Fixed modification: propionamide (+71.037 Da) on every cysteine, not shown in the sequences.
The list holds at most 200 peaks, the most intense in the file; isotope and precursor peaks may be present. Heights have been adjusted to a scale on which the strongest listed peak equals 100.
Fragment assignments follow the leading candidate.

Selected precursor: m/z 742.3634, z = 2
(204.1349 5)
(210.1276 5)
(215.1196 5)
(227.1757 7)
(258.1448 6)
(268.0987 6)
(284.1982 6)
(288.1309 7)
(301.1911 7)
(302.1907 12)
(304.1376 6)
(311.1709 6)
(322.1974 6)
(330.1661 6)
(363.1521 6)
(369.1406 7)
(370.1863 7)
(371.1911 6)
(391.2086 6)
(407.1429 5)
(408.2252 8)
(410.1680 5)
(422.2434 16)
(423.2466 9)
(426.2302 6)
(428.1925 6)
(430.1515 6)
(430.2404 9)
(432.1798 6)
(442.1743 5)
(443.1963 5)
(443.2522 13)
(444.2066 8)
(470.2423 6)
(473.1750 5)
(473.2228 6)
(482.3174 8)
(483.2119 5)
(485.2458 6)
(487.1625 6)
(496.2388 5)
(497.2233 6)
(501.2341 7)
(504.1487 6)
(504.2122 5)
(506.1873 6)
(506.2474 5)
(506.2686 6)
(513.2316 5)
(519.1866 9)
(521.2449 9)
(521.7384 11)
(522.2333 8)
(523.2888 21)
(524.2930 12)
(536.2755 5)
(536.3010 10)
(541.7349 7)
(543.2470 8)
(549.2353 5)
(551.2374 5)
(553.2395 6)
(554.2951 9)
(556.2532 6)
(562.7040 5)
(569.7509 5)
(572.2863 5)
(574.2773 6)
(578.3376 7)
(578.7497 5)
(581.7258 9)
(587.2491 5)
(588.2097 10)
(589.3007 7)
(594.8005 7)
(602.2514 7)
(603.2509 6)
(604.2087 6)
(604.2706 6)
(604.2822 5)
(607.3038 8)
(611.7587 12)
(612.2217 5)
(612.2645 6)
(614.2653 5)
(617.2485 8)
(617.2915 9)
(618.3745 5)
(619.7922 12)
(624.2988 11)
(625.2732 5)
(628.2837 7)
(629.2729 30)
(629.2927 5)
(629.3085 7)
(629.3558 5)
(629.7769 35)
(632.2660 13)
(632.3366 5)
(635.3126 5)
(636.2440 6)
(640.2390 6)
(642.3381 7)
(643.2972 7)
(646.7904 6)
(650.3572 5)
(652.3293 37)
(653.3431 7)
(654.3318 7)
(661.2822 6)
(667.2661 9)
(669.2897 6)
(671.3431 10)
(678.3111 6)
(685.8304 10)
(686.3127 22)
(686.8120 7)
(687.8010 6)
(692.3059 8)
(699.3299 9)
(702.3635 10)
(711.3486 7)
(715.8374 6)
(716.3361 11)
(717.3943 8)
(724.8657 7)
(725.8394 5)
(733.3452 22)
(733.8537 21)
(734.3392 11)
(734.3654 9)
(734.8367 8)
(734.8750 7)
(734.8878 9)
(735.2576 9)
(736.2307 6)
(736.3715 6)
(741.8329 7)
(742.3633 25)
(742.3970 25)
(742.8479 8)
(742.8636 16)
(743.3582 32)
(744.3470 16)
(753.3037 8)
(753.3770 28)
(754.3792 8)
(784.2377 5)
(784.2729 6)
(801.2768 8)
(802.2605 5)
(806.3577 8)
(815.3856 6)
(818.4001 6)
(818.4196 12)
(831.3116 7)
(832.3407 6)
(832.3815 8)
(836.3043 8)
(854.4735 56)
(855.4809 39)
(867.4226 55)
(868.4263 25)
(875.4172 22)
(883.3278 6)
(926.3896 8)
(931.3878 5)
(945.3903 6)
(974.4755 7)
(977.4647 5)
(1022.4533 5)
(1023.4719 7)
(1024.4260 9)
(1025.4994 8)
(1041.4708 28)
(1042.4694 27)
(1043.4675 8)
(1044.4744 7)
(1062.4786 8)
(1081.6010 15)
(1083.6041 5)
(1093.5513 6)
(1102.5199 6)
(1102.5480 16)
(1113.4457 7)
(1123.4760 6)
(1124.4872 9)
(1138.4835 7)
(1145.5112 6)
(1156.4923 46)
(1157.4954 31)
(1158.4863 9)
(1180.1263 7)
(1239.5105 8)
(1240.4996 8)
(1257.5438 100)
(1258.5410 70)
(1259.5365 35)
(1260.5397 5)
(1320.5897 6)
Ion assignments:
- y3 +FQK, 422.24
- y4 +T, 523.29
- y5 +E, 652.33
- y6 +T, 753.38
- y7 +N, 867.42
- y8 +C, 1041.47
- y8++, 521.24
- y9 +D, 1156.49
- y9++, 578.75
- y10 +T, 1257.54
- y10++, 629.27
- b2 +LL, 227.18
- b4 +TD, 443.25
- b5 +C, 617.29
- b7 +NT, 832.38
- b9 +ET, 1062.48
- y2-NH3, 258.14
- y4-NH3, 506.27
- y5-NH3, 635.31
- y8-H2O, 1023.47
- y8-NH3, 1024.43
- y9-H2O, 1138.48
- y9-H2O++, 569.75
- b11-NH3, 1320.59
- a5, 589.30
- precursor-H2O++, 733.35
- precursor++, 742.36
- LTD internal, 330.17
- LTDC internal, 504.21
- CNTE internal, 519.19
- y3 iso1, 423.25
- y4 iso1, 524.29
- precursor-H2O++ iso1, 733.85
- precursor++ iso1, 742.86
- y6 iso1, 754.38
- y7 iso1, 868.43
- y8 iso1, 1042.47
- y8 iso2, 1043.47
- y8 iso3, 1044.47
- y9 iso1, 1157.50
- y10 iso1, 1258.54
- y10 iso2, 1259.54
- y10 iso3, 1260.54
Sequences that fit:
#1 LLTDCNTETFQK (0.99)
Mods: only the fixed ones
Formula: C63H102N16O23S
Precursor mass error: +6.6 ppm
Share of listed intensity explained: 39%
Cleavages seen: 8 of 11
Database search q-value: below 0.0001
Protein: Vacuolar protein sorting-associated protein 53 homolog (VPS53, Q5VIR6)
Taxon: Homo sapiens
Observed mass: 1482.712 Da
Stretches of unproven order: F10-K12

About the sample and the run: Species: Homo sapiens. Digested with trypsin. Spectra from timsTOF Pro.